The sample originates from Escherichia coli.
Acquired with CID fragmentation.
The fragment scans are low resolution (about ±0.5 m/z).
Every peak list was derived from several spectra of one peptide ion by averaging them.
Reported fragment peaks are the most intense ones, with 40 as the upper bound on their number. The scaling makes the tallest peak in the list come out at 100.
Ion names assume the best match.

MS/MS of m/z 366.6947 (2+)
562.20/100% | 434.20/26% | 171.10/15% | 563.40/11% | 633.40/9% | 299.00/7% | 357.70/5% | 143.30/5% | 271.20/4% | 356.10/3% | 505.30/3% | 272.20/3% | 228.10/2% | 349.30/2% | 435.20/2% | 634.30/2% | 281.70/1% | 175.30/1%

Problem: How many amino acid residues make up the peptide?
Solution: 8 residues in total.

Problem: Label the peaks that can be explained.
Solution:
| m/z | ion |
|---|---|
| 434.20 | y(4) |
| 505.30 | y(5) |
| 562.20 | y(6) |
| 633.40 | y(7) |
| 171.10 | b(2) |
| 228.10 | b(3) |
| 299.00 | b(4) |
| 356.10 | b(5) |
| 143.30 | a(2) |
| 271.20 | a(4) |
| 357.70 | prec-H2O++ |
| 435.20 | y(4) M+1 |
| 634.30 | y(7) M+1 |

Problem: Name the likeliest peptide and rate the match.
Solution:
- VAGAGAMR, 99%